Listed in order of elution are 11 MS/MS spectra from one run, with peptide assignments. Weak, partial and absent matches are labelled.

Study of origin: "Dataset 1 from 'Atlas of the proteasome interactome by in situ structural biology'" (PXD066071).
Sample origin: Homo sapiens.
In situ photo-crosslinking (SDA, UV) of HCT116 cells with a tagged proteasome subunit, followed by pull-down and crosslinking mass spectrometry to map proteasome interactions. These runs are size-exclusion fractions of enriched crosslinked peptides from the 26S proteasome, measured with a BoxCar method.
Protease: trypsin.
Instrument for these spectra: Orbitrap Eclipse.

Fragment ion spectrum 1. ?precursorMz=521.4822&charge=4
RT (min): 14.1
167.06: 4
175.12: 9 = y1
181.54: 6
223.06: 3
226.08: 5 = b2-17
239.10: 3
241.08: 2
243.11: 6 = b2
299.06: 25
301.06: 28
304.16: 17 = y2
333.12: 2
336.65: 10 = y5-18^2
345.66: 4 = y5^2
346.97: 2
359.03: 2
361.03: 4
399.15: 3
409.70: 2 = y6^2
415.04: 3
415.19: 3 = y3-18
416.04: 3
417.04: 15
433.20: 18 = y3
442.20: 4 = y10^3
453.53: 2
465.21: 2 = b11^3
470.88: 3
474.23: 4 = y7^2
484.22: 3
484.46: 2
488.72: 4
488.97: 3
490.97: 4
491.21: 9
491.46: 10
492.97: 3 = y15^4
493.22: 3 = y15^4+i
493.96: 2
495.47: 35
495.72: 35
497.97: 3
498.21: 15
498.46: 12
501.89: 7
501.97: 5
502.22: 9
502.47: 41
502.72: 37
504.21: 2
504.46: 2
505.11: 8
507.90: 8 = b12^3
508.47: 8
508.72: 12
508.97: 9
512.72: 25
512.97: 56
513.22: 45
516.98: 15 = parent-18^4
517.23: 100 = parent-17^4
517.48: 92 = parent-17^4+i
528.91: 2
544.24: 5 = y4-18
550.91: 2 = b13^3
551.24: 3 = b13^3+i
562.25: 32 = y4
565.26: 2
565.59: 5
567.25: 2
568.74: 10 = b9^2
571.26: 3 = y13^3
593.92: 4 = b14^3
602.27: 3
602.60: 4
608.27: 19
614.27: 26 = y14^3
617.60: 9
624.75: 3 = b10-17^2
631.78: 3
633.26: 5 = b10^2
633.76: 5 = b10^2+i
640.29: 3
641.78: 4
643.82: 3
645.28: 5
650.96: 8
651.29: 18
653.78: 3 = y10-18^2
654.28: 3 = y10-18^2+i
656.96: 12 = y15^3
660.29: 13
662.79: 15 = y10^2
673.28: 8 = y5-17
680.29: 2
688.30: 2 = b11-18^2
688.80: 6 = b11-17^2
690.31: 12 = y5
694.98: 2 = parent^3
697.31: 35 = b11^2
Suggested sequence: NQEQMKPLEEKQEEER and a calcium ion in place of two protons (+37.947 Da), position not fixed by the fragments
Chance of being right: 90%

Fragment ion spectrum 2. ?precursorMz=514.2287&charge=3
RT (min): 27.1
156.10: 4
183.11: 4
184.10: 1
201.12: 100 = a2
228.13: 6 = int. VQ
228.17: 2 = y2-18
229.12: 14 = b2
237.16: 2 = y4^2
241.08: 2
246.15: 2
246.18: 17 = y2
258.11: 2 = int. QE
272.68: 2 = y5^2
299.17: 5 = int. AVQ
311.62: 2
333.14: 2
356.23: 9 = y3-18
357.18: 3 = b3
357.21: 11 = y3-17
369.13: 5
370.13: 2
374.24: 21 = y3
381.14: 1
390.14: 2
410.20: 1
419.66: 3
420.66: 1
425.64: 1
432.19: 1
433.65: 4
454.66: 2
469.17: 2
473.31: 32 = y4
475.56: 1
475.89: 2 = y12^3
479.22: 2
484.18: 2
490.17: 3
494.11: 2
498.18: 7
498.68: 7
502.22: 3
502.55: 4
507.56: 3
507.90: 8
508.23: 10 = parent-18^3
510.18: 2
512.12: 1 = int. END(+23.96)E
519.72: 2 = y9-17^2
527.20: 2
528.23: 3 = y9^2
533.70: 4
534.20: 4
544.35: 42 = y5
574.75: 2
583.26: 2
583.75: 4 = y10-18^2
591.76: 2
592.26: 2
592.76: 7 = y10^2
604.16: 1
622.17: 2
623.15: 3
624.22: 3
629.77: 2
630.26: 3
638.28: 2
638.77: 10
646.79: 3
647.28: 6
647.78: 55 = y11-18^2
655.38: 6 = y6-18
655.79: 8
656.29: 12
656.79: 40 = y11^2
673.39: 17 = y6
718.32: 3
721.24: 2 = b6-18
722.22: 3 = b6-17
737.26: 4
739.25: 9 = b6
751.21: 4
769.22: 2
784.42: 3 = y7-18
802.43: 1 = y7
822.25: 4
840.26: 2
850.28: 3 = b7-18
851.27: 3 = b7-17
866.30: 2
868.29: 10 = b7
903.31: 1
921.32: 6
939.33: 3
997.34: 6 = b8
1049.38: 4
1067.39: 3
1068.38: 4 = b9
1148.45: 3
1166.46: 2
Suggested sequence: DIQENDEEAVQVK, carrying an aluminium ion in place of three protons (+23.958 Da) at an undetermined site
Chance of being right: 90%

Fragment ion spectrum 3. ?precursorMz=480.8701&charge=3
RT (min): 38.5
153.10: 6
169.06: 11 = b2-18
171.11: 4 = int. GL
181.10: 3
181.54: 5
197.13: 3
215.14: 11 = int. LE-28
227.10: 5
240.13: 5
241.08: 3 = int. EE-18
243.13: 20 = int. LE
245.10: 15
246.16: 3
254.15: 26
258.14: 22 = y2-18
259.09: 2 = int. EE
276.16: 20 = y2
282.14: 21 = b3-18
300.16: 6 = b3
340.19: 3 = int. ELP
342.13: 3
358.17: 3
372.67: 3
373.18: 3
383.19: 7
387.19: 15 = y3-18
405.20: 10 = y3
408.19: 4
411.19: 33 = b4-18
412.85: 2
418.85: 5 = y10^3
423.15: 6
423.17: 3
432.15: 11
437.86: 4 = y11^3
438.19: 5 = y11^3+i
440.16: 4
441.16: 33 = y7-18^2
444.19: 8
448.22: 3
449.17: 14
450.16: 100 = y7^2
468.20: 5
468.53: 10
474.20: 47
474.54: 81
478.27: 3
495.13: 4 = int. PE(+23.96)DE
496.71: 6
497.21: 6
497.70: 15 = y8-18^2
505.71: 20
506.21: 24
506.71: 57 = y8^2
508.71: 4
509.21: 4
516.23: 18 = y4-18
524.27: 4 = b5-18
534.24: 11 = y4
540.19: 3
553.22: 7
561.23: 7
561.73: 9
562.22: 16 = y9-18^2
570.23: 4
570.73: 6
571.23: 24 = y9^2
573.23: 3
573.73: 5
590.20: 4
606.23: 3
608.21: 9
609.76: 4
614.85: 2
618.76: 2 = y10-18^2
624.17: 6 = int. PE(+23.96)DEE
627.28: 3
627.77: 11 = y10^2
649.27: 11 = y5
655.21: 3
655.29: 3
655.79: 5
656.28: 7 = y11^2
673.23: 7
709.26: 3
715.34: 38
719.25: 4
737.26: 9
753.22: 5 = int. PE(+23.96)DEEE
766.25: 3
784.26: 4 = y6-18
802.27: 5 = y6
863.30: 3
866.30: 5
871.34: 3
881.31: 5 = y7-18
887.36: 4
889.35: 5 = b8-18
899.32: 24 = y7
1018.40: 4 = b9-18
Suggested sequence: EGLELPEDEEEK, carrying an aluminium ion in place of three protons (+23.958 Da) at an undetermined site
Chance of being right: 90%

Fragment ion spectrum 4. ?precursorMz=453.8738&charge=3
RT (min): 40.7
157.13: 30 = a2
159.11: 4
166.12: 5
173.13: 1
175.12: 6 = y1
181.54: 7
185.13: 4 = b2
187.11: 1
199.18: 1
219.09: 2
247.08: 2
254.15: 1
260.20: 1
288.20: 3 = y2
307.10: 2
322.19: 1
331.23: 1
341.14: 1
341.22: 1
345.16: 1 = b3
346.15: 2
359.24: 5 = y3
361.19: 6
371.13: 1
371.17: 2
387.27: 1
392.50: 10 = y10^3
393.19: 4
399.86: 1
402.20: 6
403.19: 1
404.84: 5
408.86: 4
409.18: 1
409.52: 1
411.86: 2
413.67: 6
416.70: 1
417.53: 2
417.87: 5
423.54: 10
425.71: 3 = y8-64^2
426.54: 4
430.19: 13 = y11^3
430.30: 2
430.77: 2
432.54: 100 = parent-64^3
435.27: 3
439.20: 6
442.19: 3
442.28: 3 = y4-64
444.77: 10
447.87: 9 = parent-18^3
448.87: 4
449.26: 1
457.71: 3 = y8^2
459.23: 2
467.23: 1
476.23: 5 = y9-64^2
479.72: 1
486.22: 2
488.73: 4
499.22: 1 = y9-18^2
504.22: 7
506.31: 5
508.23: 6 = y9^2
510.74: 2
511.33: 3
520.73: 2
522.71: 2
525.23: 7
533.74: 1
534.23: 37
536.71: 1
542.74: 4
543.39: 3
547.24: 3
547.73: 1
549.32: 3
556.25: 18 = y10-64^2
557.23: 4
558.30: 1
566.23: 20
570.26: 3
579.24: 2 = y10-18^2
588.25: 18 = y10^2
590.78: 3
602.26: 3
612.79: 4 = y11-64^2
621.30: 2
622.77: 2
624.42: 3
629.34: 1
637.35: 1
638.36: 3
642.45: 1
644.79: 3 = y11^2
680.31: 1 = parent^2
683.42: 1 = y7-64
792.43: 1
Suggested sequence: AIC(+57.02)TEAGLM(+15.99)ALR and a calcium ion in place of two protons (+37.947 Da), position not fixed by the fragments
Chance of being right: 55%

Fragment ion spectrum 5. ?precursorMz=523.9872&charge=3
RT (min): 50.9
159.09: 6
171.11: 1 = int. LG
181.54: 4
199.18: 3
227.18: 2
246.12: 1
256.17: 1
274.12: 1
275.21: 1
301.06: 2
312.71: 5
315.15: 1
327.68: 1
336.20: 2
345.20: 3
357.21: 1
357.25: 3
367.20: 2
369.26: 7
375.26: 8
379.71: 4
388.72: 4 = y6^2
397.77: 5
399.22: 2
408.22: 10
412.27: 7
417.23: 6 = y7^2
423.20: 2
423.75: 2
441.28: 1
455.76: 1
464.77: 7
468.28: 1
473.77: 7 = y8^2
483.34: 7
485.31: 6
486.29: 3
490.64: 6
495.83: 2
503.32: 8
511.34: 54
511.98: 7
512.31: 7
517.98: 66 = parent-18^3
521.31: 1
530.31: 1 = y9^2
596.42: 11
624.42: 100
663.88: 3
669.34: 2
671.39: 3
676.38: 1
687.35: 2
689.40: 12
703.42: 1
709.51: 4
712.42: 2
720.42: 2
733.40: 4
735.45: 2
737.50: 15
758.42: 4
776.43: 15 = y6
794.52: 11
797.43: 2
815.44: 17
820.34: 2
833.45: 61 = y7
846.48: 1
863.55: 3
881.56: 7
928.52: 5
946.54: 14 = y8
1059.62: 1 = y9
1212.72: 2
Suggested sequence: VLAINILGRFLLNN
Chance of being right: 45%

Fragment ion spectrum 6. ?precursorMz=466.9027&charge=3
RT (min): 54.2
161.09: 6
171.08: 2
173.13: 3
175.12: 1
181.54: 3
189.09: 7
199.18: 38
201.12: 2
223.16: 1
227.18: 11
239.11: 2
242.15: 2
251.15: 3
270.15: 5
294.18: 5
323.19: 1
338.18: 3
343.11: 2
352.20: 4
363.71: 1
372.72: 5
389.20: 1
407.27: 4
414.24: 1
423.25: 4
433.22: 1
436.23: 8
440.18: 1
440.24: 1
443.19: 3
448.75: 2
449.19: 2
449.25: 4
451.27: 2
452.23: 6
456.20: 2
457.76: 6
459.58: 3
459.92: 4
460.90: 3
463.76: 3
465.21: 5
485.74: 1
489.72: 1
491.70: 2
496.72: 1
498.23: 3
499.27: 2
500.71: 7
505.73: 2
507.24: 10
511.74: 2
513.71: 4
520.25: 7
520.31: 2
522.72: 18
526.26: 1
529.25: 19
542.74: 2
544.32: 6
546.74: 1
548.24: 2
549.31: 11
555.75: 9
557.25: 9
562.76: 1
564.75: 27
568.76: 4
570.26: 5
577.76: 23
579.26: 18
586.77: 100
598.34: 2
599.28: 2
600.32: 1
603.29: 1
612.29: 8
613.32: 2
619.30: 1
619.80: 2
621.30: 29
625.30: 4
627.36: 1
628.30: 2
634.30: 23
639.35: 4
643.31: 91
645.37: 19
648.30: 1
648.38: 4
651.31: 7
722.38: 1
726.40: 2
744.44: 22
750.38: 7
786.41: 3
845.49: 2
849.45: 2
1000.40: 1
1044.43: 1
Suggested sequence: no reliable match

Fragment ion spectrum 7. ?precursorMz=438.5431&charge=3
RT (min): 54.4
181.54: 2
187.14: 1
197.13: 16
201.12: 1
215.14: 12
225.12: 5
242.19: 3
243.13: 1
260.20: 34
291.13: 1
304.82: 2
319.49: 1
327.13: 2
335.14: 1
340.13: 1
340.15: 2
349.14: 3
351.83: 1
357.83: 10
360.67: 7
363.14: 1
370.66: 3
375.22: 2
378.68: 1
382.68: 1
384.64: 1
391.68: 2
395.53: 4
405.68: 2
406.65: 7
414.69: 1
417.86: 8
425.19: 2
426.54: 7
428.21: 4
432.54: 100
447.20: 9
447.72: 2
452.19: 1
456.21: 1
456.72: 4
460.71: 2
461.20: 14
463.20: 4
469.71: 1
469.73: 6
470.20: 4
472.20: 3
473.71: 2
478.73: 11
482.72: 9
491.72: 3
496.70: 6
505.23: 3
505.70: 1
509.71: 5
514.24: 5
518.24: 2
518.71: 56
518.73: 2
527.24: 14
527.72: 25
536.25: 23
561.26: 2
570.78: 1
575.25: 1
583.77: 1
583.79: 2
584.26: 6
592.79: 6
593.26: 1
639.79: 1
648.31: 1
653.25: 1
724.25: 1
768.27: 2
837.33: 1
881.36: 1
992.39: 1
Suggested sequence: no peptide assigned

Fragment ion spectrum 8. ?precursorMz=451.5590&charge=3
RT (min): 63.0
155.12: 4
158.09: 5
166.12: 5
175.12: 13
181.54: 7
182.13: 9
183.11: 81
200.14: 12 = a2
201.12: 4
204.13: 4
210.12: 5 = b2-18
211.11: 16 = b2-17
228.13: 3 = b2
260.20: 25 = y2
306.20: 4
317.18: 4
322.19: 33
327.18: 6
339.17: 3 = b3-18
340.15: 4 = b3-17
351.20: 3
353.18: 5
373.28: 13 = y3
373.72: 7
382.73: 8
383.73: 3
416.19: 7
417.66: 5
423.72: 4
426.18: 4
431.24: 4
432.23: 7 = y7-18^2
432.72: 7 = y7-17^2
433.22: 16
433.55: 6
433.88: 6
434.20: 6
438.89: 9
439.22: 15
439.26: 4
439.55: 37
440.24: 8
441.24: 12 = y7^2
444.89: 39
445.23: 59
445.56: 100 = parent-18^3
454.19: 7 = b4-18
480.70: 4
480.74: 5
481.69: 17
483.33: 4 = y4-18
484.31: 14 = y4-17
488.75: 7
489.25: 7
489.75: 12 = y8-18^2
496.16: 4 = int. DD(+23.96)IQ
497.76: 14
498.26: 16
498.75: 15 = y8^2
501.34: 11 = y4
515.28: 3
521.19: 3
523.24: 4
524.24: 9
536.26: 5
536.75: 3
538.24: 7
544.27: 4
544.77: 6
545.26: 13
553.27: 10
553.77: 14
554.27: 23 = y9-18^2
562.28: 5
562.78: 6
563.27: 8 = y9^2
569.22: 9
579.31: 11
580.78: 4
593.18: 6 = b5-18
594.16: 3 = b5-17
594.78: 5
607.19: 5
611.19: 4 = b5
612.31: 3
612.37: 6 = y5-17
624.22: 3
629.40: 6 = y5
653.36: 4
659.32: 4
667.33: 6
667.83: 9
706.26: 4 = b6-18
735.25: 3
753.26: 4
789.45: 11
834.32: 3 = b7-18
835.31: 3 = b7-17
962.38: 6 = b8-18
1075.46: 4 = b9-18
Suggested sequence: QVEDDIQQLLK plus an aluminium ion in place of three protons (+23.958 Da), site not determined
Chance of being right: 90%

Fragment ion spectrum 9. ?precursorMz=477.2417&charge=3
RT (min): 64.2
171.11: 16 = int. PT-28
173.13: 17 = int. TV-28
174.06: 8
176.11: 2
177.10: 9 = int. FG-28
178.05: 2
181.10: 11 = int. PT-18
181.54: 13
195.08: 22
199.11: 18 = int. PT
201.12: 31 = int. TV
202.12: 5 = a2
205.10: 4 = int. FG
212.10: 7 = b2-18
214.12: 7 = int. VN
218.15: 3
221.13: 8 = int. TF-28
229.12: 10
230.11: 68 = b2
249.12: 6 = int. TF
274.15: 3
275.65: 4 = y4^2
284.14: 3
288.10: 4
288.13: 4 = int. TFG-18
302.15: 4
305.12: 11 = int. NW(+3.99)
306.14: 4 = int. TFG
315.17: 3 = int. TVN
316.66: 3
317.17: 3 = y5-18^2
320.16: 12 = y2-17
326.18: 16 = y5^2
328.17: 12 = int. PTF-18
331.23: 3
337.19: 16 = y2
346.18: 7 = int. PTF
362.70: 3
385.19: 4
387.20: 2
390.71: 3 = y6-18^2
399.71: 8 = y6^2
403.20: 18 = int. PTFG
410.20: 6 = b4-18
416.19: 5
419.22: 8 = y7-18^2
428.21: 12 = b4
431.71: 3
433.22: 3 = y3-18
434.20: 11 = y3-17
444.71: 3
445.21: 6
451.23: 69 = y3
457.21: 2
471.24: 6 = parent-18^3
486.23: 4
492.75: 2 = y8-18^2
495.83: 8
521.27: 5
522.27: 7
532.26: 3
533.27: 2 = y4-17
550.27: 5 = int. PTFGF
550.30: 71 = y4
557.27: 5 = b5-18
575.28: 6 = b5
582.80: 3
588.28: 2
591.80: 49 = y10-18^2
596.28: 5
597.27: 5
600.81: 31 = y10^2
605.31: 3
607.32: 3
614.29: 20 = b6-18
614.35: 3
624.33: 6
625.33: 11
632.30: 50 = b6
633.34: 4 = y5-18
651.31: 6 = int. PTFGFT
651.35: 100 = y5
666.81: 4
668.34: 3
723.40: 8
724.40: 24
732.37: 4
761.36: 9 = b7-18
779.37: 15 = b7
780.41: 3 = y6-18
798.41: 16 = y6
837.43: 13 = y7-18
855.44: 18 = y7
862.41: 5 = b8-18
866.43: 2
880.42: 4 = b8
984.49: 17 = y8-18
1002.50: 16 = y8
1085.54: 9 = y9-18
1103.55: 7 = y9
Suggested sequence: TQPTFGFTVNW(+3.99)K
Chance of being right: 90%

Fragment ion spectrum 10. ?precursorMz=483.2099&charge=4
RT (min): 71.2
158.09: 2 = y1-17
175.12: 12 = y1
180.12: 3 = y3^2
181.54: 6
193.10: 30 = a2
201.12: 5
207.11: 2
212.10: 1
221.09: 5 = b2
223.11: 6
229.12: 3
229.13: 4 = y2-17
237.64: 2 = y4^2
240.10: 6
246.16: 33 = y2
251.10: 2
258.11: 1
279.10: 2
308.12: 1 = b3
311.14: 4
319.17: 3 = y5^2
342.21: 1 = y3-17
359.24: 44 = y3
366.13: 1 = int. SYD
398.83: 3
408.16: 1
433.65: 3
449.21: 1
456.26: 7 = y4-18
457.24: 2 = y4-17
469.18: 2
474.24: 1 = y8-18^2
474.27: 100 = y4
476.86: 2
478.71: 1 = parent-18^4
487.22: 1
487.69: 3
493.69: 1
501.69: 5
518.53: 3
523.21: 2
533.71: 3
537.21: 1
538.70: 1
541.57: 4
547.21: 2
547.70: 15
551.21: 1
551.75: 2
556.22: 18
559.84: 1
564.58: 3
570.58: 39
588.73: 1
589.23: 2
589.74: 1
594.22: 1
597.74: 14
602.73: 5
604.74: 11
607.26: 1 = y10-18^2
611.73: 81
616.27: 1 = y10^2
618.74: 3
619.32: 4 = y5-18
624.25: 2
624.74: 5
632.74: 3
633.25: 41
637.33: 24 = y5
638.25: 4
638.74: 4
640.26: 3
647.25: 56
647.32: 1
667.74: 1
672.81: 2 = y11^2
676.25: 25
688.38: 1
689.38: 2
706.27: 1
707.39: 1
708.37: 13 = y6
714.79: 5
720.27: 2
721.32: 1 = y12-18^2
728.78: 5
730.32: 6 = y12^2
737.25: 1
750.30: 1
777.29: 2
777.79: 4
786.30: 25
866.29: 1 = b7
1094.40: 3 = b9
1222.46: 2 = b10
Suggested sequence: GYSYDLEVEQAYDLAR and a calcium ion in place of two protons (+37.947 Da), position not fixed by the fragments
Chance of being right: 90%

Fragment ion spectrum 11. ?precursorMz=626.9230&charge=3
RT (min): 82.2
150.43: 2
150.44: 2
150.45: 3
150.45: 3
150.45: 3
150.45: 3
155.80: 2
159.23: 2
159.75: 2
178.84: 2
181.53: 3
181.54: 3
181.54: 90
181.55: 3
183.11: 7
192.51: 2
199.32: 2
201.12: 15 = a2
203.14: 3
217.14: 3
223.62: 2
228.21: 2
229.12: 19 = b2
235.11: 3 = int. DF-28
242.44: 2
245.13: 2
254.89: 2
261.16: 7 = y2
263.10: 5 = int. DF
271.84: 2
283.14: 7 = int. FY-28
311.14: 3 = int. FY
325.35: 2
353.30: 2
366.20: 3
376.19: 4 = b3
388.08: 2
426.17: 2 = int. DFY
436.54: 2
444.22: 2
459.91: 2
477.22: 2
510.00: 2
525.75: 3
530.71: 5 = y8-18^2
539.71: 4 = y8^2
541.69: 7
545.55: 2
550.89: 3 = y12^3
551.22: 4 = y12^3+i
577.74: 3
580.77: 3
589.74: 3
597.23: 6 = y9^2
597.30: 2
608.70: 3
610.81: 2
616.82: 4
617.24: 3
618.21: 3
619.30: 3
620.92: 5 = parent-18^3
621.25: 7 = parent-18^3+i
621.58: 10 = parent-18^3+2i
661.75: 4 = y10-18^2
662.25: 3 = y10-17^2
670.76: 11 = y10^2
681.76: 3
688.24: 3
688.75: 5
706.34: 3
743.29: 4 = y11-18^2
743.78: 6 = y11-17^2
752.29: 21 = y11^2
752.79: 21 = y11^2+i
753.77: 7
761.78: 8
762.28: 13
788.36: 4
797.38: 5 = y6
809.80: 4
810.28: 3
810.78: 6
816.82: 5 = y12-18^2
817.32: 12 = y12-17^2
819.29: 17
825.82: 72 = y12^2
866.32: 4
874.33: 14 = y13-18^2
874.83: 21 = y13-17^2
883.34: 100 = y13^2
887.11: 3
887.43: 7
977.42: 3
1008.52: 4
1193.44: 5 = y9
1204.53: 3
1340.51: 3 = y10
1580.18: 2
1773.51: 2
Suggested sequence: IDFYFDENPYFENK + a calcium ion in place of two protons (+37.947 Da) (site open)
Chance of being right: 90%